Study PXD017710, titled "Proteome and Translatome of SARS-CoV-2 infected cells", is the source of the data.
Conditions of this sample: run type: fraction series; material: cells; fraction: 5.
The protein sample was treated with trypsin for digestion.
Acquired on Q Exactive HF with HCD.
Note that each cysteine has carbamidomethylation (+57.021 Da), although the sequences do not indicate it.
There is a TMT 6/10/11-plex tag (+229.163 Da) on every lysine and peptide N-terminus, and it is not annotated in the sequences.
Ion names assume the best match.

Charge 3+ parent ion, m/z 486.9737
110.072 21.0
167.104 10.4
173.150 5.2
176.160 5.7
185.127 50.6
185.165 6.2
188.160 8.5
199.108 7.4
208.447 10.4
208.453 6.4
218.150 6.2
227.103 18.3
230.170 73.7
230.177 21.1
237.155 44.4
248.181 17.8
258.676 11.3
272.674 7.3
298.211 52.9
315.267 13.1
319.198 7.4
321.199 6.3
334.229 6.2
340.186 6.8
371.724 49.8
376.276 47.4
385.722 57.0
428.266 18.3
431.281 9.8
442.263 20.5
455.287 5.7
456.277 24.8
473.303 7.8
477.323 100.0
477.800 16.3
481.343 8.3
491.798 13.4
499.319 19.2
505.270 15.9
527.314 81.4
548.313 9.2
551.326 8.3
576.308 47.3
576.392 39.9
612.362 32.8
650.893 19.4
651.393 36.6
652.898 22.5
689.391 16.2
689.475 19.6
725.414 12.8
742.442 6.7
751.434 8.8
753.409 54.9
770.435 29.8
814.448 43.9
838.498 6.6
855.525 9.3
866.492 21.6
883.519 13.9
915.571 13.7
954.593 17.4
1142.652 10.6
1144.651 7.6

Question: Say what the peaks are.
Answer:
477.323: y2
527.314: b3-17
230.170: cleaved tag
385.722: b5^2
753.409: b5-17
376.276: y1
237.155: b2^2
576.392: y3
770.435: b5
456.277: b2-17
866.492: b6-17
442.263: b6^2
689.475: y4
227.103: internal PE
883.519: b6
915.571: y6
491.798: b7^2
855.525: a6
473.303: b2
199.108: internal PE-28
272.674: b3^2
340.186: internal PEL
742.442: a5
321.199: b4^2

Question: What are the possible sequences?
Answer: SRAPELVTK
How sure: 99%
Runners-up: nothing close

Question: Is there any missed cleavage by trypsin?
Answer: Missed cleavages: 1; C-terminal to R2.

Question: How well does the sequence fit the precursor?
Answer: With a calculated m/z of 486.9730, the error comes to +1.4 ppm.

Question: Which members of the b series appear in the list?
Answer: b2, b3, b4, b5, b6 and b7.

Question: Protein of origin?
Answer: Unconventional myosin-XVIIIa (MYO18A, Q92614), residues 191 to 199.